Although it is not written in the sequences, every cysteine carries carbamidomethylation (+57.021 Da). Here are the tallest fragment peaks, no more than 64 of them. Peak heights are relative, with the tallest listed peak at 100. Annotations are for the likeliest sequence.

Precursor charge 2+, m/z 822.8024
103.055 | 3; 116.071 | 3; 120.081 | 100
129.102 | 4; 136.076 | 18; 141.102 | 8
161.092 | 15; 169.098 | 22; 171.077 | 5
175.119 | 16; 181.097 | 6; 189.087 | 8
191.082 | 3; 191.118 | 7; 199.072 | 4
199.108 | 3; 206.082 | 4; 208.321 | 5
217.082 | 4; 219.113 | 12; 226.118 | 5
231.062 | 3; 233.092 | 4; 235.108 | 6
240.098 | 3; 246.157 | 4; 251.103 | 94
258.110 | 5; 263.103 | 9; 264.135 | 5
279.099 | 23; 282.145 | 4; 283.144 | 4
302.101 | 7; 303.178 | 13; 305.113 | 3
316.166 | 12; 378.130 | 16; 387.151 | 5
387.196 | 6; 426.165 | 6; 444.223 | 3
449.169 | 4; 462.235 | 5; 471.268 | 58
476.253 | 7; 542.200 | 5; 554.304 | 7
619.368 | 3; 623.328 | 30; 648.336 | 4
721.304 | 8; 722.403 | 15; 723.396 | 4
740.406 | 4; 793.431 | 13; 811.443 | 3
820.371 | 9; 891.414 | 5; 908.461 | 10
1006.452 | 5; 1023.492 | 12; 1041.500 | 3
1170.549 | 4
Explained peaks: [(175.119, "y1 +R"), (246.157, "y2 +A"), (303.178, "y3 +G"), (471.268, "y5 +PA"), (279.099, "b2 +DY"), (426.165, "b3 +F"), (554.304, "y6-H3PO4"), (721.304, "y7-H3PO4"), (820.371, "y8-H3PO4"), (891.414, "y9-H3PO4"), (251.103, "a2"), (141.102, "int(PA-CO)"), (169.098, "int(PA)"), (226.118, "int(PAG)"), (231.062, "int(DD)"), (235.108, "int(FD-CO)"), (263.103, "int(FD)"), (302.101, "int(DDA)"), (378.130, "int(FDD)"), (449.169, "int(FDDA)"), (120.081, "immonium F"), (136.076, "immonium Y")]
Best candidate: DYFDDAVS[Phospho]T[Phospho]PAGAR, probability 0.99
Formula: C64H95N17O30P2
Calculated mass: 1643.5906 Da
Explained intensity: 62%
Backbone bonds with an ion: 6 of 13
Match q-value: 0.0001
From protein: alpha-1,3-glucan synthase (NCU02478, Q7SG86)
Precursor neutral mass: 1643.590 Da

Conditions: In terms of species, the sample is from Neurospora crassa. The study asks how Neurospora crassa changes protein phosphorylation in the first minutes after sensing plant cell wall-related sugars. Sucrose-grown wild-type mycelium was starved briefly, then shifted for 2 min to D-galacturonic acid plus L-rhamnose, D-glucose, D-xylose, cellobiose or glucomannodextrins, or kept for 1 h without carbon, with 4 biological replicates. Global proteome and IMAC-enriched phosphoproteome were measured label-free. The digest was prepared with trypsin. MS instrument: Q Exactive.